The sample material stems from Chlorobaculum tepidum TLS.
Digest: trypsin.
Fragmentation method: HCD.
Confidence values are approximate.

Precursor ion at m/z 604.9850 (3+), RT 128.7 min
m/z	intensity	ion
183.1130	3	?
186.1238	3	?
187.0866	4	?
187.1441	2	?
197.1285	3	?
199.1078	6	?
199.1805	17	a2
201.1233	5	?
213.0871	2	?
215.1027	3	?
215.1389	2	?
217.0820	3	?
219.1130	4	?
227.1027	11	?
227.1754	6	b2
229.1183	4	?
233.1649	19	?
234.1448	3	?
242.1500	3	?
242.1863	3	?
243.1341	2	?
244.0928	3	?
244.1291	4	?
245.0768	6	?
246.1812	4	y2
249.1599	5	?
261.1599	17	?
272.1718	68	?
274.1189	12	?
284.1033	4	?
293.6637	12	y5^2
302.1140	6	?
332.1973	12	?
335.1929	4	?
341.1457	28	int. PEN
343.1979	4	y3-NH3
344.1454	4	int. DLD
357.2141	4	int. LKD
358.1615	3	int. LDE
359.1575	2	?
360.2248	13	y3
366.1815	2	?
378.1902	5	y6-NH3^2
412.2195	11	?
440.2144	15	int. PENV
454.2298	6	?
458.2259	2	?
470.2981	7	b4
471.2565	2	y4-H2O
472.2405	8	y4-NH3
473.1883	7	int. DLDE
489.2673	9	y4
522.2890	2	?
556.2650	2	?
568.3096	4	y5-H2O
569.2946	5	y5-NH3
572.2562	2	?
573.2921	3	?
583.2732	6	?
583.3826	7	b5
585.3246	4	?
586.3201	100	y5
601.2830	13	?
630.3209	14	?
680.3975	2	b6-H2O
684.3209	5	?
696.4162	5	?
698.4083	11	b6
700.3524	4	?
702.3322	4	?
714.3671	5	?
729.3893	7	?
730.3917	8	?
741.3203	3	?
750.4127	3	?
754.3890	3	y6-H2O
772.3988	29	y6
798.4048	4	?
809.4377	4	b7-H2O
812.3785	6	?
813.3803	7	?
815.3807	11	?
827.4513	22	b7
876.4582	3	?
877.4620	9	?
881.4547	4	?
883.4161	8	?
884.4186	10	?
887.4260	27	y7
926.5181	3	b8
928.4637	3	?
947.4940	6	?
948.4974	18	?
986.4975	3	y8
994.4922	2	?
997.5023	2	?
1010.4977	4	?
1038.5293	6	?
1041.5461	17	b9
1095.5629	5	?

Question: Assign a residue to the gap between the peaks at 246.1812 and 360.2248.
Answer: Gap of 114.0436 observed, consistent with residue mass 114.0429 for asparagine (N).

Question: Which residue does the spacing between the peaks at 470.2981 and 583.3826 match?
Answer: Delta = 113.0845; match: leucine or isoleucine (L/I) (residue mass 113.0841).

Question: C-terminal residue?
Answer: Lysine (K)

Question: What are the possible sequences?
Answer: LLKDLDEVDWPENVK
Estimated confidence: very strong, 99%
Probable second peptide in the scan: IFAFVGSVDPR [z=2] - b2 261.16, y2 272.17, b3 332.20, y6 630.32, y7 729.39, y8 876.46, y9 947.49